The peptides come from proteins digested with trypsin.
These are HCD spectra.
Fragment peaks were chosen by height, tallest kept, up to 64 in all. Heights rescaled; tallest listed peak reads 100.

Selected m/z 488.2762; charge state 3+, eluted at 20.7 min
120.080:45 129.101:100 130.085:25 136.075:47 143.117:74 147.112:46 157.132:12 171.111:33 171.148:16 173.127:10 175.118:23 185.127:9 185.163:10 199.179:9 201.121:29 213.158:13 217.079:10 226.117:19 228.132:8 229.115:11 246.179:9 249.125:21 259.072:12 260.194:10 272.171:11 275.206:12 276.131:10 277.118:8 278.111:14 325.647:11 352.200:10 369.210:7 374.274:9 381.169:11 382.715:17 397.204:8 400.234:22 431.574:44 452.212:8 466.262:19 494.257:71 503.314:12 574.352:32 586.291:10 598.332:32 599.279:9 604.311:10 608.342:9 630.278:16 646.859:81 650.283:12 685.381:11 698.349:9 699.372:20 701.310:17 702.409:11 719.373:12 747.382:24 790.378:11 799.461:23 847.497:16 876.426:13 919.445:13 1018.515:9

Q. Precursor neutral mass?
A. Neutral mass = 3 × (m/z − 1.00728) = 1461.807 Da.

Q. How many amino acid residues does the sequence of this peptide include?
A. The peptide has 14 residues.

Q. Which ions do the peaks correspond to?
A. y1 +K = 147.112 | y2 +K = 275.206 | y3 +V = 374.274 | y4 +E = 503.314 | y5 +A = 574.352 | y6 +Q = 702.409 | y7 +P = 799.461 | y7^2 = 400.234 | y11^2 = 598.332 | y12^2 +P = 646.859 | y12^3 = 431.574 | b2 +AV = 171.111 | b5 +PPE = 494.257 | y1-H2O = 129.101 | y1-NH3 = 130.085 | y6-NH3 = 685.381 | a2 = 143.117 | a5 = 466.262 | PEGL internal = 397.204

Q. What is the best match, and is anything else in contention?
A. AVPPEGLPQAEVKK
How sure: 90%
Other contenders: nothing close